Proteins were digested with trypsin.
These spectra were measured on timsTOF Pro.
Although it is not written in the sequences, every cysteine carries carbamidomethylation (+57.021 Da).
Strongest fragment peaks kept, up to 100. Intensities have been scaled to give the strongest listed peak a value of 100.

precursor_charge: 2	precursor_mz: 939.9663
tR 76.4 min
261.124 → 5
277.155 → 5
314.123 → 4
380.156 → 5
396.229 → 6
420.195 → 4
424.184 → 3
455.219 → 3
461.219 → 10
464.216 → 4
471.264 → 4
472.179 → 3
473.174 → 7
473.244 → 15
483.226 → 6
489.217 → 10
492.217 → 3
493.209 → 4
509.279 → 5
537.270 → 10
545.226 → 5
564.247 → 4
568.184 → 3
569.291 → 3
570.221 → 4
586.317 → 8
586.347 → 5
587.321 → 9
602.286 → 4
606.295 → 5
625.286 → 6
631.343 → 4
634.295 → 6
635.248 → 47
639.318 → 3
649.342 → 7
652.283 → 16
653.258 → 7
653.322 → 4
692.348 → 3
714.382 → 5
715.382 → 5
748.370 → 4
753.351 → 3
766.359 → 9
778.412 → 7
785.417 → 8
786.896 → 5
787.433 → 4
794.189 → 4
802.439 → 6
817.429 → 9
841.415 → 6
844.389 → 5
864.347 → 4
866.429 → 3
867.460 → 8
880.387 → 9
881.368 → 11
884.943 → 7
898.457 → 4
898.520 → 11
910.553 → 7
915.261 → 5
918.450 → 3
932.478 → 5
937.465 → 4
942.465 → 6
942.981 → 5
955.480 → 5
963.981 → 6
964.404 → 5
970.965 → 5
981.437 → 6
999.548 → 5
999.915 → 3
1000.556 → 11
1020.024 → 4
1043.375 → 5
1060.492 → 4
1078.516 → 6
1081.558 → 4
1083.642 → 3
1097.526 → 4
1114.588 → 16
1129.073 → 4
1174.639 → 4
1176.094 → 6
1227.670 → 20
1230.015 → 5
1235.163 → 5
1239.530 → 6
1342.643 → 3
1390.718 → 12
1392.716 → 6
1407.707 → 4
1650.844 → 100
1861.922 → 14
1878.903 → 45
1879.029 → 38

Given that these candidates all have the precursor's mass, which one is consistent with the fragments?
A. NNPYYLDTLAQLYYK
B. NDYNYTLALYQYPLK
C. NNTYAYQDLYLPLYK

Answer: A (NNPYYLDTLAQLYYK). How many b and y ions does each candidate match? 14 for A, 0 for B and 3 for C.

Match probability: 0.99
Assignments: [(461.219, "a4"), (472.179, "b4-17"), (473.244, "y3"), (489.217, "b4"), (537.270, "int PYYL"), (569.291, "y4-17"), (586.317, "y4"), (635.248, "b5-17"), (652.283, "b5"), (714.382, "y5"), (753.351, "int PYYLDT"), (785.417, "y6"), (880.387, "b7"), (898.520, "y7"), (964.404, "b8-17"), (981.437, "b8"), (999.548, "y8"), (1114.588, "y9"), (1227.670, "y10"), (1390.718, "y11"), (1650.844, "y13")]